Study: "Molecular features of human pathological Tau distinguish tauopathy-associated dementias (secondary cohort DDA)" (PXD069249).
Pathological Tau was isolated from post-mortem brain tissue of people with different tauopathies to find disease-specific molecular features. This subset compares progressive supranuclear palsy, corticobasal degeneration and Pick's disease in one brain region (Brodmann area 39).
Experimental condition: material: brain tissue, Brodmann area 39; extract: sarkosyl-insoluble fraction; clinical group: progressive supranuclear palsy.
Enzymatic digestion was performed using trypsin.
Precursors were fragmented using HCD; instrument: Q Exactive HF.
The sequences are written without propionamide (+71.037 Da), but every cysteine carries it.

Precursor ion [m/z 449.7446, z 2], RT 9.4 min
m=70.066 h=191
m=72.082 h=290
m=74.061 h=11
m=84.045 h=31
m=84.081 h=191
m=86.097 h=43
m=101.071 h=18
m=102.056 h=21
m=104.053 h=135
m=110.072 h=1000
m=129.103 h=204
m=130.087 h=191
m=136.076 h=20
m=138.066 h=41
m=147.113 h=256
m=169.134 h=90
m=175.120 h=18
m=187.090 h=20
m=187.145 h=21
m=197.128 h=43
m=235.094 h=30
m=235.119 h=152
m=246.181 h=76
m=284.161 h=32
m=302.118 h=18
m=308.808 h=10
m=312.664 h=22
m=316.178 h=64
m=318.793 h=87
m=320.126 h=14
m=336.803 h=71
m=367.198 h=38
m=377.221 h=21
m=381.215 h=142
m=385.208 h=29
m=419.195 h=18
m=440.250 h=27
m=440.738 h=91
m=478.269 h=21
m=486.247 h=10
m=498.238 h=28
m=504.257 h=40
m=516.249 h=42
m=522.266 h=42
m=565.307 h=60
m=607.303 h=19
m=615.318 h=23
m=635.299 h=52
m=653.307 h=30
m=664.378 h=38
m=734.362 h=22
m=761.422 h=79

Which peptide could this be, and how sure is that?
HPVSTMVK, probability 0.99

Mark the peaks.
147.113 = y1 | 246.181 = y2 | 377.221 = y3 | 478.269 = y4 | 565.307 = y5 | 761.422 = y7 | 381.215 = y7^2+ | 235.119 = b2 | 522.266 = b5 | 653.307 = b6 | 129.103 = y1-H2O | 130.087 = y1-NH3 | 316.178 = b3-H2O | 504.257 = b5-H2O | 635.299 = b6-H2O | 734.362 = b7-H2O | 440.738 = precursor-H2O^2+ | 169.134 = PV-CO internal | 197.128 = PV internal | 284.161 = PVS internal | 302.118 = STM-H2O internal | 320.126 = STM internal | 385.208 = PVST internal | 419.195 = VSTM internal | 516.249 = PVSTM internal | 615.318 = PVSTMV internal | 70.066 = imm. P | 72.082 = imm. V | 74.061 = imm. T | 84.081 = imm. K-NH3 | 104.053 = imm. M | 110.072 = imm. H

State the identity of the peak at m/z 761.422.
The peak at m/z 761.422 belongs to y7, i.e. the last 7 residues (PVSTMVK), charge 1+.

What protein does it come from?
L-lactate dehydrogenase C chain (LDHC, P07864), residues 271 to 278; the same sequence is also encoded elsewhere (other genes: 1).